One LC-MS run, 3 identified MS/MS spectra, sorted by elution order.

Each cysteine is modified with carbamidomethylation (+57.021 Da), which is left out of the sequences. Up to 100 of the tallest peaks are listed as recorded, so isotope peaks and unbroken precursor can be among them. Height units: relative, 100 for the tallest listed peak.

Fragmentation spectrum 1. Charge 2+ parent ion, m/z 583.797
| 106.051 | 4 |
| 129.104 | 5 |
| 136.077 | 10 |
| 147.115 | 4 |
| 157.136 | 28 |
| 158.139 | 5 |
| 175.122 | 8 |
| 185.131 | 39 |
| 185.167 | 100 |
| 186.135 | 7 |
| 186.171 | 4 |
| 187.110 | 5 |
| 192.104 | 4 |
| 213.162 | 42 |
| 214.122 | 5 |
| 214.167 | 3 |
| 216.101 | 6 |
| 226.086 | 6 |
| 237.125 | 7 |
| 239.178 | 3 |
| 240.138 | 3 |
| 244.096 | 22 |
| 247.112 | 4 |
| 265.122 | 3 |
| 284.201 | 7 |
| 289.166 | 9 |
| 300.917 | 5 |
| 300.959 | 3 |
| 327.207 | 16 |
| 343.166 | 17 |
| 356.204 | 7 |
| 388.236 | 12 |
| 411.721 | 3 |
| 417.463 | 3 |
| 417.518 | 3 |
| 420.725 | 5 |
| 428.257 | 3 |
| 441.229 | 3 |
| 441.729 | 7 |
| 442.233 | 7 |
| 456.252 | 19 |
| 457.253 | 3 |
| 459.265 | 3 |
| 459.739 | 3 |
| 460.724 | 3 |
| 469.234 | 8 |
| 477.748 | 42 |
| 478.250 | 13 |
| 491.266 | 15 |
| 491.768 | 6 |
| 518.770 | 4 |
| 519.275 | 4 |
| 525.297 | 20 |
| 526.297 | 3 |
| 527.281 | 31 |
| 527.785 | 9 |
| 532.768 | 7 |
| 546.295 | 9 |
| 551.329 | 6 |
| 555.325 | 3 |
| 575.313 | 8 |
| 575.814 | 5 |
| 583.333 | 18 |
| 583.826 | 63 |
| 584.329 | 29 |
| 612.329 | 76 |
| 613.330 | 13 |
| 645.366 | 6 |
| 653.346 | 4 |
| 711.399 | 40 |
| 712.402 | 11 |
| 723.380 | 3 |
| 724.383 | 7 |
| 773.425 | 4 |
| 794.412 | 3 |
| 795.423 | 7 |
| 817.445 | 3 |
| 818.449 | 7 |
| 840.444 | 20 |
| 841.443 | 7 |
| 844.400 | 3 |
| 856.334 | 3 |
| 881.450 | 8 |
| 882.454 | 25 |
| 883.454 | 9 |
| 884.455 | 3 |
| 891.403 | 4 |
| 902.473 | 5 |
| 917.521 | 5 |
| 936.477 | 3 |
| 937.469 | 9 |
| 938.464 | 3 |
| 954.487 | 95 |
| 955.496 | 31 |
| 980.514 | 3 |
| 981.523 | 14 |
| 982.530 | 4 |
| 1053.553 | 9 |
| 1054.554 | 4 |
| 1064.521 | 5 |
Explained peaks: y1-H2O (129.104), immonium Y (136.077), y1 (147.115), a2 (237.125), b2-H2O (247.112), b2 (265.122), y5 (546.295), y6 (645.366), y7 (773.425), y8 (902.473)
Rank 1: YTEQVAEQAK (confidence 90%)
Monoisotopic mass: 1165.5615 Da
Taxon: Carnobacterium maltaromaticum
Likely co-fragmented peptide: IVNEVSHVNR (2+), giving y1 (175.122), b2 (213.162), y2 (289.166), b3 (327.207), y3 (388.236), b4 (456.252), y4 (525.297), b5 (555.325), y5 (612.329), y6 (711.399), y7 (840.444), y8 (954.487), y9 (1053.553)

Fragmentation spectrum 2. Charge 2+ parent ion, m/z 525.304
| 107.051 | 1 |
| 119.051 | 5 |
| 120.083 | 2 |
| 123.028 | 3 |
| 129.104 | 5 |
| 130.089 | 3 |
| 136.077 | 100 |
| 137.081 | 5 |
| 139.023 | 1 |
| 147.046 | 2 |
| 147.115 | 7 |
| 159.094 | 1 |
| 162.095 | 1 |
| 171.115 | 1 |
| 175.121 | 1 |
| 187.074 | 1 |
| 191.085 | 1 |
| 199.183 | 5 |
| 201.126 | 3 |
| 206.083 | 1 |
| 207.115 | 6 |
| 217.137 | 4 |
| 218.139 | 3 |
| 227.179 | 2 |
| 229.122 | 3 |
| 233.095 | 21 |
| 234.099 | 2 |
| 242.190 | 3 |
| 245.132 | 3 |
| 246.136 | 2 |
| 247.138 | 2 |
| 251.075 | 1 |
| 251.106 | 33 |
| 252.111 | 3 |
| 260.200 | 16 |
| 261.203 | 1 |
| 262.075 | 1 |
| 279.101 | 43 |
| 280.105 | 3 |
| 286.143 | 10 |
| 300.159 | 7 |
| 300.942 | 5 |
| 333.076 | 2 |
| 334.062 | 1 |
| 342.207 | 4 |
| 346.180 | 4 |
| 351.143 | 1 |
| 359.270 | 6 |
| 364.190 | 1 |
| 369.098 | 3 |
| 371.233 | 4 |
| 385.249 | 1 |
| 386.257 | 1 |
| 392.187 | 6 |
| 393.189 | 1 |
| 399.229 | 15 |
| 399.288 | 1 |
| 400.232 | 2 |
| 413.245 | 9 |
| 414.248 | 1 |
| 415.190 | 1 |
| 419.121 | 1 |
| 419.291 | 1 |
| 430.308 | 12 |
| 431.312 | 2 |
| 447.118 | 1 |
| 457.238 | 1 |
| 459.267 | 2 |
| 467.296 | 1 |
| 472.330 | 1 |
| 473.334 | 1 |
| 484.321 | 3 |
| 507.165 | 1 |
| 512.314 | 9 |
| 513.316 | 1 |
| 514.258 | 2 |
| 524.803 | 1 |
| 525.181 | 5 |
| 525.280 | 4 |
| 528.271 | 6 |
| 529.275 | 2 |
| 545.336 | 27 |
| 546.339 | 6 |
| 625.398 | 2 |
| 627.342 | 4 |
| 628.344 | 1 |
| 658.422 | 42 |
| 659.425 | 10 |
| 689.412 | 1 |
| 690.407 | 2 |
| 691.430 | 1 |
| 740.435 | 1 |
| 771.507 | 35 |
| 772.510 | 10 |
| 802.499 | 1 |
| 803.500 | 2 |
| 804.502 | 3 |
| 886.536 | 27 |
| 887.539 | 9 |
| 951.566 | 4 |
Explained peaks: y1-H2O (129.104), y1-NH3 (130.089), immonium Y (136.077), immonium Y isotope (137.081), y1 (147.115), int. AV (171.115), int. DA (187.074), int. II-CO (199.183), int. DI-CO (201.126), int. II (227.179), int. DI (229.122), y2-H2O (242.190), a2 (251.106), a2 isotope (252.111), y2 (260.200), y2 isotope (261.203), b2 (279.101), b2 isotope (280.105), int. DAV (286.143), int. IDA (300.159), int. DII (342.207), y3 (359.270), a3 (364.190), y7^2 (386.257), b3 (392.187), b3 isotope (393.189), int. IDAV (399.229), int. IDAV isotope (400.232), int. IIDA (413.245), int. IIDA isotope (414.248), y4 (430.308), y4 isotope (431.312), int. DIID (457.238), y5 (545.336), y5 isotope (546.339), y6 (658.422), y6 isotope (659.425), y7 (771.507), y7 isotope (772.510), y8 (886.536), y8 isotope (887.539)
Rank 1: YDIIDAVLK (confidence 99%)
Monoisotopic mass: 1048.5805 Da
Taxon: Carnobacterium maltaromaticum

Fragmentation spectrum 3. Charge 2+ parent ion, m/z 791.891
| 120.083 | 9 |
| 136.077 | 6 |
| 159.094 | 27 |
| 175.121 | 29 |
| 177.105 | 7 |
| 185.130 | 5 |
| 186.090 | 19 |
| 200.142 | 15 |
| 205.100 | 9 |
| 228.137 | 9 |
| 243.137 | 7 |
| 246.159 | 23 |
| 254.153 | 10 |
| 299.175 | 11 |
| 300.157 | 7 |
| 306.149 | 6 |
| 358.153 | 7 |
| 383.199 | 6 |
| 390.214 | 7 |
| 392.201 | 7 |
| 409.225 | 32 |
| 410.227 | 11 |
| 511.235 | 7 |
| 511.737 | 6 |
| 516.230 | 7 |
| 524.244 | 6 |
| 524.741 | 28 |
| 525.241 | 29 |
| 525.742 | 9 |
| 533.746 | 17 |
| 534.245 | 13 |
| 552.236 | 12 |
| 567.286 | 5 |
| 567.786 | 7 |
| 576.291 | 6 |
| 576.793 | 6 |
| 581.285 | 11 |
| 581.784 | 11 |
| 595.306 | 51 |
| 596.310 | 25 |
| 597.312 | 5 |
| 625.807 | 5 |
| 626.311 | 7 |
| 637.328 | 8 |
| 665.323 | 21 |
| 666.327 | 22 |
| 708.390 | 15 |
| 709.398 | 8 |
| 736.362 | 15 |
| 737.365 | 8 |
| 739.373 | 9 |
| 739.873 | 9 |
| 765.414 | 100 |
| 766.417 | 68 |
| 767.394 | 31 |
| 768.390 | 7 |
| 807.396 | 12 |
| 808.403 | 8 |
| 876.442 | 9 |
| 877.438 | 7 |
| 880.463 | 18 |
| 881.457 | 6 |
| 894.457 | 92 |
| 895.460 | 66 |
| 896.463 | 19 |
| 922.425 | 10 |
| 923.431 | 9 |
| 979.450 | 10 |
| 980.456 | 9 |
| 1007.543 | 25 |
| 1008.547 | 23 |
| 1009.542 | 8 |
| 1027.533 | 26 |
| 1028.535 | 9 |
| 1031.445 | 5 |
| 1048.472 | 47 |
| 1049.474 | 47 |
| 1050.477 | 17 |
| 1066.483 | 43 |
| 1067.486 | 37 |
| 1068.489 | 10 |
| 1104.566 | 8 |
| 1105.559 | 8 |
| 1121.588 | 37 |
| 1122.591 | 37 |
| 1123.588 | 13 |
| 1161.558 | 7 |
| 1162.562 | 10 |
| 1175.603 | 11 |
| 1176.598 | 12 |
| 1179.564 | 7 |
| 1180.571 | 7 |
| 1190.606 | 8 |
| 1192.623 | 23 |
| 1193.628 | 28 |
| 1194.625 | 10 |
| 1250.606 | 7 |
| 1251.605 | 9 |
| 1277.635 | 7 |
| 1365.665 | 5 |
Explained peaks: immonium F (120.083), immonium Y (136.077), y1 (175.121), a2 (177.105), b2 (205.100), y2 (246.159), b3 (306.149), y4 (390.214), y6 (666.327), y8 (880.463), y9 (1027.533), y9 isotope (1028.535), y10 (1190.606), y11 (1277.635)
Rank 1: GFTSYFLTFESGAR (confidence 90%)
Monoisotopic mass: 1581.7464 Da
Taxon: Carnobacterium maltaromaticum
Likely co-fragmented peptide: NGWGHIAADGSIANLEGLWYAR (3+), giving b3 (358.153), y3 (409.225), b5 (552.236), y4 (595.306), b6 (665.323), y5 (708.390), b7 (736.362), y6 (765.414), b8 (807.396), y7 (894.457), b9 (922.425), b10 (979.450), y8 (1007.543), b11 (1066.483), y9 (1121.588), b12 (1179.564), y10 (1192.623), b13 (1250.606)

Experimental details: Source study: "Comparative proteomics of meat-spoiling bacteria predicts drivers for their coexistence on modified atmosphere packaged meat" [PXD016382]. Sample details: material: bacterial cells; medium: meat simulation medium; time: exponential growth phase. Cleavage enzyme: trypsin. The fragmentation method was HCD, and the measurements were made on Q Exactive HF-X.